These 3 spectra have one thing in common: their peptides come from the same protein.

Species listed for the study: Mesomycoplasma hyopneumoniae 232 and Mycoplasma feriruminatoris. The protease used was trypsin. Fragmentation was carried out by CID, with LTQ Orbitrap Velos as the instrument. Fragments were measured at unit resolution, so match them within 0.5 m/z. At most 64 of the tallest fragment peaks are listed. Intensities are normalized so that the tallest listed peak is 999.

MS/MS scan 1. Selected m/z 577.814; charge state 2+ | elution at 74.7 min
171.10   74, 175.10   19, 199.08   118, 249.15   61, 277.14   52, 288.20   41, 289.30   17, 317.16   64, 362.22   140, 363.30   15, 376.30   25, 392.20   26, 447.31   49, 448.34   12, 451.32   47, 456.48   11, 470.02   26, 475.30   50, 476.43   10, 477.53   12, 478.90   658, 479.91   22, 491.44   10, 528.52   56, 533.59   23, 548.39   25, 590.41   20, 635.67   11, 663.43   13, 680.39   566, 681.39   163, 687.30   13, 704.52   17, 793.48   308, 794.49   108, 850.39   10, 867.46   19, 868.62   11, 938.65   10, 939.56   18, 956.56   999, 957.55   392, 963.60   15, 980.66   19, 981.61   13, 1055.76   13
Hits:
  VVYLDNYLR, 0.99
Interpreted peaks: 288.20 = y(2) +LR; 451.32 = y(3) +Y; 680.39 = y(5) +DN; 793.48 = y(6) +L; 956.56 = y(7) +Y; 478.90 = y(7)^2; 528.52 = y(8)^2 +V; 199.08 = b(2) +VV; 362.22 = b(3) +Y; 475.30 = b(4) +L; 590.41 = b(5) +D; 867.46 = b(7) +NY; 548.39 = y(4)-NH3; 171.10 = a(2); 447.31 = a(4); 363.30 = b(3)+i; 476.43 = b(4)+i; 681.39 = y(5)+i; 794.49 = y(6)+i; 868.62 = b(7)+i; 957.55 = y(7)+i

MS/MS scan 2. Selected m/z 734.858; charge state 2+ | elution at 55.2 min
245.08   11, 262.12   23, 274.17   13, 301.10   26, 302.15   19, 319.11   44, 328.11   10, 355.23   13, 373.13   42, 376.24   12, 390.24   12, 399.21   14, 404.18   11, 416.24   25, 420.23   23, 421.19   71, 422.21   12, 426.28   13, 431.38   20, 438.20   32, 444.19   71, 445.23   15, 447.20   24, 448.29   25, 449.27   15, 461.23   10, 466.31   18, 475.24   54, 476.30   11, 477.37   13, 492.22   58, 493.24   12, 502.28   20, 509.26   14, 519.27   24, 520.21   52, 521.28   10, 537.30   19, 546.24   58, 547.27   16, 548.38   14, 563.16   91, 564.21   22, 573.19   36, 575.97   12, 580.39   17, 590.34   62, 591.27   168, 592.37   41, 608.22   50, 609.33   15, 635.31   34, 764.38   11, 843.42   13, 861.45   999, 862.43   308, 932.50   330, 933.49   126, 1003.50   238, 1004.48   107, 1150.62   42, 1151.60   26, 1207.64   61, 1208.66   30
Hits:
  FNGFAAPESATSAAK, 0.98
Interpreted peaks: 376.24 = y(4); 635.31 = y(7) +SAT; 861.45 = y(9) +PE; 932.50 = y(10) +A; 1003.50 = y(11) +A; 1150.62 = y(12) +F; 1207.64 = y(13) +G; 262.12 = b(2) +FN; 319.11 = b(3) +G; 608.22 = b(6) +FAA; 301.10 = b(3)-H2O; 448.29 = b(4)-H2O; 519.27 = b(5)-H2O; 520.21 = b(5)-NH3; 590.34 = b(6)-H2O; 591.27 = b(6)-NH3; 438.20 = a(4); 521.28 = b(5)-NH3+i; 592.37 = b(6)-NH3+i; 609.33 = b(6)+i; 862.43 = y(9)+i; 933.49 = y(10)+i; 1004.48 = y(11)+i; 1151.60 = y(12)+i; 1208.66 = y(13)+i

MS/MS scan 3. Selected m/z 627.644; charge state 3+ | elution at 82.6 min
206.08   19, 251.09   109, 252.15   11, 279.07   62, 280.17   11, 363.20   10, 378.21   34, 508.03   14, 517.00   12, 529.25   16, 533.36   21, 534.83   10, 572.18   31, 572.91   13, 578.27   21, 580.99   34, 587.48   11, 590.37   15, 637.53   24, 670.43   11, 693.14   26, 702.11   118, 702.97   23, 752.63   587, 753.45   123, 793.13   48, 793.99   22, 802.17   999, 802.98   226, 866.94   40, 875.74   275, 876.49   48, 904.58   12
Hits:
  MFVTELQQSFHGISEK, 0.99
Interpreted peaks: 533.36 = y(5); 580.99 = y(10)^2; 637.53 = y(11)^2 +L; 702.11 = y(12)^2 +E; 752.63 = y(13)^2 +T; 802.17 = y(14)^2 +V; 875.74 = y(15)^2 +F; 279.07 = b(2) +MF; 378.21 = b(3) +V; 793.13 = y(14)-H2O^2; 251.09 = a(2)

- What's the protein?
  Ascorbate-specific PTS system EIIC component (sgaT, Q600R6, Mesomycoplasma hyopneumoniae).

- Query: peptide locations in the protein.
  VVYLDNYLR (49-57), FNGFAAPESATSAAK (326-340), MFVTELQQSFHGISEK (383-398).

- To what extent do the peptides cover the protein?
  40 of 589 residues covered (7%).